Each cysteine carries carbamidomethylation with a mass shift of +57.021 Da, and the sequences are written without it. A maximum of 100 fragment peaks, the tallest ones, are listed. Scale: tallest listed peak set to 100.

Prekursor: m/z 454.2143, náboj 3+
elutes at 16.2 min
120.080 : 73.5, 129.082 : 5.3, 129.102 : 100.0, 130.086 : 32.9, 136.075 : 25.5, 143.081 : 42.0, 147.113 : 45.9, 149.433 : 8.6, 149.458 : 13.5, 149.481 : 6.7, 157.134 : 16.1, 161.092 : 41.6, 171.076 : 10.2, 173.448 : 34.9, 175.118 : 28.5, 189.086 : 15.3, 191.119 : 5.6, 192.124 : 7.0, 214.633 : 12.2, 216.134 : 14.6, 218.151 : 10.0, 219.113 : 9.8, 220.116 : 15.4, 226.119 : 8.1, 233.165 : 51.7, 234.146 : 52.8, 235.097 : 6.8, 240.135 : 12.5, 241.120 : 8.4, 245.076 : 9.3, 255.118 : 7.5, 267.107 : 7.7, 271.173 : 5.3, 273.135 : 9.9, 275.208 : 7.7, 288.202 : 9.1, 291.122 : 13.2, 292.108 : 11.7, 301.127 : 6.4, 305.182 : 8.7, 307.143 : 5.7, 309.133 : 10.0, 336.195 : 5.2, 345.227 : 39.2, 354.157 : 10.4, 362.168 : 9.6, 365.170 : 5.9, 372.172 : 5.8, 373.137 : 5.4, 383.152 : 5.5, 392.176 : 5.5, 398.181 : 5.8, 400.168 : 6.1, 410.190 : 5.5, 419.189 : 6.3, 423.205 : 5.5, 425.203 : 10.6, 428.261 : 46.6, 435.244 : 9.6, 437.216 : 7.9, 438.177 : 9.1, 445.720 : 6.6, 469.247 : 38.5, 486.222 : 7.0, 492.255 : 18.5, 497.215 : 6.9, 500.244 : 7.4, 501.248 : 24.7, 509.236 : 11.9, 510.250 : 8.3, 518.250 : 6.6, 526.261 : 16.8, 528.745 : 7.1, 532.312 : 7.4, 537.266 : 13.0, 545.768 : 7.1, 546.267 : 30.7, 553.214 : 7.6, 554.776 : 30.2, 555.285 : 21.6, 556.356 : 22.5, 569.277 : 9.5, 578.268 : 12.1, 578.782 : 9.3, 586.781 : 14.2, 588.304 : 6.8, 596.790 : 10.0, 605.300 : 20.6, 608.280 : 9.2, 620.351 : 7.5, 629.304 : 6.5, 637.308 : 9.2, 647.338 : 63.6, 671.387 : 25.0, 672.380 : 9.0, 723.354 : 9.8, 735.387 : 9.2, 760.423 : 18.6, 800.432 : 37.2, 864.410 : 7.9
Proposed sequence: STGNHEDKM[Oxidation]GIR - high
Mods: oxidation on M9; Elemental formula: C53H89N19O21S; Theoretical neutral mass: 1359.6201 Da; Cleavages seen: 10 of 11; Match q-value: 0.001; Protein match: Acyl-CoA dehydrogenase, C-terminal domain protein (acdA, D5REL3); Protein positions: 192-203; Species: Fusobacterium nucleatum; Stretches of unproven order: G3-N4
Interpreted peaks: a2 161.09; b2-H2O 171.08; y1 175.12; b2 189.09; y2-NH3 271.17; y2 288.20; y3 345.23; y11+++ 425.20; y4-CH4SO 428.26; y8-CH4SO++ 469.25; y4 492.26; b5 497.22; y8++ 501.25; y10-CH4SO++ 554.78; y5-CH4SO 556.36; y10-NH3++ 578.27; y10++ 586.78; y11-CH4SO++ 605.30; y5 620.35; y11++ 637.31; y6-CH4SO 671.39; y6 735.39; y7-CH4SO 800.43; y7 864.41

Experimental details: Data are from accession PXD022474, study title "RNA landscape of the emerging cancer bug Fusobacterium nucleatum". The sample was sourced from Fusobacterium nucleatum subsp. nucleatum ATCC 23726. Sample conditions: strain: ATCC 23726. Cleavage enzyme: trypsin. Setup: Orbitrap Fusion, HCD.